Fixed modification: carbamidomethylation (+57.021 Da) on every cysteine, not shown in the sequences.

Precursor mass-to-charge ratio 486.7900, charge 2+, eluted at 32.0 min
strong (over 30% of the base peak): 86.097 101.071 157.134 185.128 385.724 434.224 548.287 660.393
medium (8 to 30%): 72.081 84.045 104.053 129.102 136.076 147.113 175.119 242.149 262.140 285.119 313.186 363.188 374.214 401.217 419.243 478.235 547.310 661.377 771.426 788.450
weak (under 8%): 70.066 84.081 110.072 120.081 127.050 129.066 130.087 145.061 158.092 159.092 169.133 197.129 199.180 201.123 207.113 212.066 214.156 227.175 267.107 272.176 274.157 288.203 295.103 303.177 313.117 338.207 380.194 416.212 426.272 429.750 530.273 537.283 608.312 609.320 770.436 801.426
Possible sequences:
#1 ALQLLATDK (confidence 99%)
Mods: none
Calculated mass: 971.5651 Da
Precursor error: +0.3 ppm
Protein: Trifunctional purine biosynthetic protein adenosine-3 (PSYICH_LOCUS6474, A0A9P0CQ12)
Peak annotations: 84.045 -> Imm-Q-17, 84.081 -> Imm-K-17, 86.097 -> Imm-L/I, 101.071 -> Imm-Q, 129.102 -> y1-18, 130.087 -> y1-17, 147.113 -> y1, 157.134 -> a2, 185.128 -> b2, 199.180 -> int. LL-28, 214.156 -> int. LQ-28, 227.175 -> int. LL, 242.149 -> int. LQ, 262.140 -> y2, 274.157 -> y5^2+, 313.186 -> b3, 363.188 -> y3, 385.724 -> y7-18^2+, 416.212 -> y4-18, 426.272 -> b4, 434.224 -> y4, 547.310 -> y5, 660.393 -> y6, 770.436 -> y7-18, 771.426 -> y7-17, 788.450 -> y7

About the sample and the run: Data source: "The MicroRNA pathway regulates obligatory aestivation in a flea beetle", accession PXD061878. Sample: Psylliodes chrysocephalus. Sample conditions: material: whole body, adult females (pool of 4). The digesting enzyme was trypsin. Tandem mass spectra were obtained on Q Exactive by means of HCD fragmentation.